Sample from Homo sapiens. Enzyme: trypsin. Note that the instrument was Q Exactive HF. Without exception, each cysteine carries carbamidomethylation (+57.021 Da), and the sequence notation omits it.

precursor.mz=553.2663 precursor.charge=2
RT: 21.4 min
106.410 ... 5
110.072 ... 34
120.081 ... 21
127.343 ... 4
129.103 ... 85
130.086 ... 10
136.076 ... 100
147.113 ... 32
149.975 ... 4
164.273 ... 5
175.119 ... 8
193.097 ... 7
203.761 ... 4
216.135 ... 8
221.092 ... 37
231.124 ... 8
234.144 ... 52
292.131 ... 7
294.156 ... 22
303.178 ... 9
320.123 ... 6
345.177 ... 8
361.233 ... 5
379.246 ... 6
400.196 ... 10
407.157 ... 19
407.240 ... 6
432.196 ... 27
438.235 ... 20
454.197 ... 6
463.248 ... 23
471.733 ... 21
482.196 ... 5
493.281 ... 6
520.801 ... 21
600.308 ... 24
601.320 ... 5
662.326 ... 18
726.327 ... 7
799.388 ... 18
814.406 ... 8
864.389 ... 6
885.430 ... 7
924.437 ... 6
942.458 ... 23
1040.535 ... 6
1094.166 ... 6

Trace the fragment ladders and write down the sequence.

The precursor's neutral mass is 1104.518 Da, given m/z 553.2663 and charge 2+.

From a start of water plus a proton (19.018), the y ions read from the C-terminal end:
y1 147.113: +128.095 = K
y2 234.144: +87.031 = S
y4 463.248: +229.104 = tentatively Q + T, order unknown
y5 600.308: +137.060 = H
y7 814.406: +214.098 = tentatively D + V, order unknown
y8 885.430: +71.024 = A
y9 942.458: +57.028 = G
Remaining mass between the last y ion and MH+: 163.07 = Y

b series read N-terminus first; origin at a proton (1.007):
b2 221.092: +220.085 = tentatively G + Y, order unknown
b3 292.131: +71.039 = A
b4 407.157: +115.026 = D

The complement of y 600.308 lies 99.07 from b 407.157: V

Partial sequence: YGADVH{229.104}SK.

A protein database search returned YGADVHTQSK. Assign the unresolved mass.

229.104 = TQ (calculated 229.106)
Whole peptide: calculated 1104.520 Da, measured 1104.518.

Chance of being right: 0.99
Matched peaks:
y1+ 147.113
y2+ 234.144
y4+ 463.248
y5+ 600.308
y7+ 814.406
y8+ 885.430
y9+ 942.458
y9++ 471.733
b2+ 221.092
b3+ 292.131
b4+ 407.157
y1-H2O+ 129.103
y1-NH3+ 130.086
y2-H2O+ 216.135
y3-NH3+ 345.177
y9-H2O+ 924.437
b7-H2O+ 726.327
a2+ 193.097
immonium H 110.072
immonium Y 136.076